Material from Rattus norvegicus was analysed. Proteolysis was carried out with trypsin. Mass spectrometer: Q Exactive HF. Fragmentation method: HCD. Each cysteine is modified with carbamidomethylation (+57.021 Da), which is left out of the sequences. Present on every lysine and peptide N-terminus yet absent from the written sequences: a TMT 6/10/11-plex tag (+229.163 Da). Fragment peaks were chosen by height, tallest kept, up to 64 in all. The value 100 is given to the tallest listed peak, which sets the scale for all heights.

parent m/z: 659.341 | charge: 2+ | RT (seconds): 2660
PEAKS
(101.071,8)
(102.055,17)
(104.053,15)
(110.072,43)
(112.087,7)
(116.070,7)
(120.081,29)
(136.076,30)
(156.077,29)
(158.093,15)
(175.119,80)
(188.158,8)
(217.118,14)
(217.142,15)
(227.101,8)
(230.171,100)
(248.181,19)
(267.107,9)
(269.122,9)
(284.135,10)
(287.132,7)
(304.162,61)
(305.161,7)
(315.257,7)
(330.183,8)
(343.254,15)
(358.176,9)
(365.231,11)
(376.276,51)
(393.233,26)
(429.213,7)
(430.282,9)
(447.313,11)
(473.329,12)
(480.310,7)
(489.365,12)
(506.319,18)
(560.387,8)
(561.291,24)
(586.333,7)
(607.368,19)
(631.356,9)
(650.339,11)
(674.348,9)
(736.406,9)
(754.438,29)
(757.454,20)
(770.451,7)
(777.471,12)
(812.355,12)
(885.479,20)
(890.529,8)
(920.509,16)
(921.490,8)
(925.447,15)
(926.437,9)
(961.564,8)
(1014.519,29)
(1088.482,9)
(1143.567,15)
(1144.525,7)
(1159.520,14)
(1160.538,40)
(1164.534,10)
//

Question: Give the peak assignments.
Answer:
* 102.06 = imm(E)
* 104.05 = imm(M)
* 112.09 = imm(R-NH3)
* 120.08 = imm(F)
* 136.08 = imm(Y)
* 158.09 = y1-NH3
* 175.12 = y1
* 230.17 = tag ion
* 287.13 = y2-NH3
* 304.16 = y2
* 393.23 = b1
* 506.32 = b2
* 607.37 = b3
* 650.34 = parent-H2O++
* 754.44 = b4
* 812.36 = y6
* 885.48 = b5
* 925.45 = y7
* 1014.52 = b6
* 1143.57 = b7

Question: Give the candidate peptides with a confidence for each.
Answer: YLTFMEER (confidence 0.99)

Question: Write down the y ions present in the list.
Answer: y1, y2, y6 and y7.

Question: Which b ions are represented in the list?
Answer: b1, b2, b3, b4, b5, b6 and b7.

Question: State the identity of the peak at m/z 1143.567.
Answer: The signal at m/z 1143.567 is annotated b7: the first 7 residues (YLTFMEE), charge 1+.